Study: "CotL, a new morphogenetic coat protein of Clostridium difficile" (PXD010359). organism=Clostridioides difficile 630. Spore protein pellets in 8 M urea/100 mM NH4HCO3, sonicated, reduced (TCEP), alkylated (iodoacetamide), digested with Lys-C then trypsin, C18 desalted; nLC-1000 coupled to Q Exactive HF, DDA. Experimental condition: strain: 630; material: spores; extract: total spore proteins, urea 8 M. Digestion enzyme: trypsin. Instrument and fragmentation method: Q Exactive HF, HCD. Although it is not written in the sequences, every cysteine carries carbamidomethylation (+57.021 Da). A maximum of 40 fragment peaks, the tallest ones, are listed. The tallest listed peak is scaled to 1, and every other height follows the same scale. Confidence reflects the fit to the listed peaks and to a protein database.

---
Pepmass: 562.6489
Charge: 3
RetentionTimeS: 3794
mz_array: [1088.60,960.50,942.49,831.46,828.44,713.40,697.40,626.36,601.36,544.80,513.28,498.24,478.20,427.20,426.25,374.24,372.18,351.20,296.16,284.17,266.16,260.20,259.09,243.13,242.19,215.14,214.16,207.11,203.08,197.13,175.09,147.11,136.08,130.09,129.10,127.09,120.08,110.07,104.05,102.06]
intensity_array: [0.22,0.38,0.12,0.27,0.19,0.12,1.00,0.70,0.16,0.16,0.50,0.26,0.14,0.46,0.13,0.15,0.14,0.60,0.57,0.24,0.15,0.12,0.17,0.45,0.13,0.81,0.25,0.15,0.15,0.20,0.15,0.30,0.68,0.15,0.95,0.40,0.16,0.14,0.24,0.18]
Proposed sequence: LEEILKETENINLK, probability 0.99
Elemental formula: C74H128N18O26 | Calculated mass: 1684.9247 Da | Precursor error: +0.1 ppm | Explained intensity: 36% | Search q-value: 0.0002 | Species: Clostridioides difficile
Fragment assignments: 129.10: y1-H2O, 215.14: a2, 243.13: b2, 960.50: y8, 147.11: y1, 831.46: y7, 1088.60: y9, 102.06: imm(E), 544.80: y9^2, 130.09: y1-NH3, 374.24: y3, 372.18: b3, 242.19: y2-H2O, 260.20: y2, 942.49: y8-H2O